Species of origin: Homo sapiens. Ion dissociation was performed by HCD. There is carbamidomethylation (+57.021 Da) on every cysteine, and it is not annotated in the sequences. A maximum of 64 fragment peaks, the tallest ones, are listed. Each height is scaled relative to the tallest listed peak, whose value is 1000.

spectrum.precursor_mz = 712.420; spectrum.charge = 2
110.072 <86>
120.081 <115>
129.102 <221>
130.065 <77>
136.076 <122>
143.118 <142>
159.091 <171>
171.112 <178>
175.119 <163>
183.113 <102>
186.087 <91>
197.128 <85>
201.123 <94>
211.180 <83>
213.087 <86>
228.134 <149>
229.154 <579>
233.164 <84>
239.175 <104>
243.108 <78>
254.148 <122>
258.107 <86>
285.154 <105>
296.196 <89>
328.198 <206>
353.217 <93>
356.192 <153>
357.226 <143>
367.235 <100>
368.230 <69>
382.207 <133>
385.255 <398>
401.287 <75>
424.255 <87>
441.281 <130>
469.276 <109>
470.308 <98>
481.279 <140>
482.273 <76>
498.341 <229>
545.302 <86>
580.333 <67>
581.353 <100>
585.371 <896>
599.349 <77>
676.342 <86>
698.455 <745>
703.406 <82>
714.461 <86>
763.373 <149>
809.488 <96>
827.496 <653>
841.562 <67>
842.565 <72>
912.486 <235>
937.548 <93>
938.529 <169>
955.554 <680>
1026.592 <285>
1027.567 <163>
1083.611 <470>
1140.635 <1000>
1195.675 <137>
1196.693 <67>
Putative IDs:
#1 LGIGGAQELSLRPL: 0.90
PTMs: none; Molecular formula: C63H110N18O19; Theoretical neutral mass: 1422.8195 Da; Measured neutral mass: 1422.825 Da; Stretches of unproven order: L1-G2, P13-L14
Peaks accounted for:
m/z 143.118: a2
m/z 171.112: b2
m/z 183.113: internal LS-18
m/z 186.087: internal GGA
m/z 201.123: internal LS
m/z 228.134: internal GIG
m/z 229.154: y2
m/z 258.107: internal QE
m/z 285.154: internal GIGG
m/z 357.226: internal SLR
m/z 368.230: y3-17
m/z 385.255: y3
m/z 441.281: a6
m/z 469.276: b6
m/z 470.308: internal LSLR
m/z 498.341: y4
m/z 585.371: y5
m/z 698.455: y6
m/z 703.406: precursor-18^2
m/z 809.488: y7-18
m/z 827.496: y7
m/z 937.548: y8-18
m/z 938.529: y8-17
m/z 955.554: y8
m/z 1026.592: y9
m/z 1083.611: y10
m/z 1140.635: y11
m/z 1195.675: b12